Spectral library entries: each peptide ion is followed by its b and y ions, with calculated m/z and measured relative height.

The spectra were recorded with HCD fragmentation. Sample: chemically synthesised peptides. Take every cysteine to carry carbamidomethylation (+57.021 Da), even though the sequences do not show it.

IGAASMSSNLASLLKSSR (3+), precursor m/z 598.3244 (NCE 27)
171.113|27 b2+
175.119|10 y1+
242.150|32 b3+
313.187|9 b4+
349.183|9 y3+
477.278|6 y4+
544.825|4 y10++
588.341|14 y11++
631.857|56 y12++
697.377|48 y13++
722.895|3 b15++
740.893|100 y14++
766.411|14 b16++
776.412|60 y15++
790.478|7 y7+
809.927|4 b17++
811.930|41 y16++
840.441|98 y17++
861.515|11 y8+
974.599|4 y9+
1262.706|4 y12+

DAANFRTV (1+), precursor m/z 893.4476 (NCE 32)
187.071|12 b2+
258.108|12 b3+
372.151|19 b4+
375.235|9 y3+
519.220|9 b5+
675.321|13 b6+
778.421|100 y7+

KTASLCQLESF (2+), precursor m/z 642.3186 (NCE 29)
166.086|62 y1+
230.150|2 b2+
253.118|100 y2+
301.187|5 b3+
331.171|5 b6++
382.161|6 y3+
388.219|5 b4+
395.200|10 b7++
451.742|6 b8++
495.245|3 y4+
501.303|17 b5+
516.263|5 b9++
559.779|7 b10++
623.304|3 y5+
661.334|12 b6+
783.334|3 y6+
789.392|29 b7+
896.418|1 y7+
902.476|32 b8+
1031.519|52 b9+
1118.551|11 b10+

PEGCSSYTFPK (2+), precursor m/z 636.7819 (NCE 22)
147.113|15 y1+
227.103|94 b2+
244.166|82 y2+
284.124|15 b3+
391.234|15 y3+
444.155|24 b4+
492.282|10 y4+
655.345|8 y5+
742.377|13 y6+
829.409|23 y7+
989.440|10 y8+
1029.398|21 b9+
1046.461|100 y9+
1175.504|28 y10+

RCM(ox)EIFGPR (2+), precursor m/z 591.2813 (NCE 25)
175.119|24 y1+
272.172|12 y2+
317.139|8 b2+
329.193|15 y3+
589.346|100 y5+
593.217|84 b4+
706.301|32 b5+
853.370|47 b6+
865.424|8 y7+
910.391|41 b7+
1007.444|17 b8+
1025.454|30 y8+

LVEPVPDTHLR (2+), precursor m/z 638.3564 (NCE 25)
175.119|12 y1+
213.160|100 b2+
342.202|56 b3+
369.698|32 y6++
419.233|3 y7++
439.255|9 b4+
467.759|40 y8++
526.310|12 y4+
532.280|10 y9++
538.324|7 b5+
738.389|79 y6+
934.510|60 y8+
1063.553|11 y9+

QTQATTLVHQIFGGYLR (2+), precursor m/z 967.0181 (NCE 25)
175.119|12 y1+
358.172|4 b3+
429.209|9 b4+
451.266|4 y3+
530.257|11 b5+
565.309|23 y5+
631.305|4 b6+
712.378|27 y6+
713.378|10 b13++
744.389|8 b7+
788.436|10 y14++
825.462|33 y7+
843.457|18 b8+
852.465|19 y15++
902.989|10 y16++
953.520|31 y8+
980.516|15 b9+
1090.579|100 y9+
1108.575|10 b10+
1189.648|41 y10+
1221.659|13 b11+
1302.732|18 y11+
1403.779|19 y12+
1504.827|15 y13+
1575.864|7 y14+
1703.923|6 y15+

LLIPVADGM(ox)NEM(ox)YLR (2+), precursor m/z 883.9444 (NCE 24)
175.119|2 y1+
227.175|20 b2+
288.203|1 y2+
340.259|4 b3+
437.312|1 b4+
451.266|1 y3+
536.381|1 b5+
580.739|1 y9++
598.302|1 y4+
607.418|1 b6+
616.258|1 y10++
665.792|1 y11++
714.318|100 y12++
722.445|1 b7+
727.344|1 y5+
770.860|14 y13++
779.466|1 b8+
827.402|1 y14++
841.387|1 y6+
926.502|1 b9+
988.423|1 y7+
1040.544|1 b10+
1045.444|3 y8+
1160.471|4 y9+
1169.587|1 b11+
1231.508|4 y10+
1316.622|1 b12+
1330.577|1 y11+
1427.629|15 y12+
1479.686|1 b13+
1540.713|1 y13+
1592.770|1 b14+

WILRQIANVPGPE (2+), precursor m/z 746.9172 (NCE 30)
148.060|1 y1+
245.113|54 y2+
300.171|1 b2+
302.135|17 y3+
399.187|100 y4+
405.753|1 b6++
441.271|1 b7++
498.256|4 y5+
547.827|1 b9++
569.356|1 b4+
697.414|1 b5+
810.498|3 b6+
881.536|3 b7+
995.578|10 b8+
1080.580|1 y10+
1094.647|37 b9+
1193.664|1 y11+
1248.721|5 b11+

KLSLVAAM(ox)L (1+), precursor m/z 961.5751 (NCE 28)
279.137|11 y2+
329.218|4 b3+
350.174|9 y3+
421.212|9 y4+
442.302|13 b4+
520.280|14 y5+
541.371|79 b5+
612.408|65 b6+
633.364|8 y6+
683.445|100 b7+
720.396|8 y7+
830.480|41 b8+
833.480|3 y8+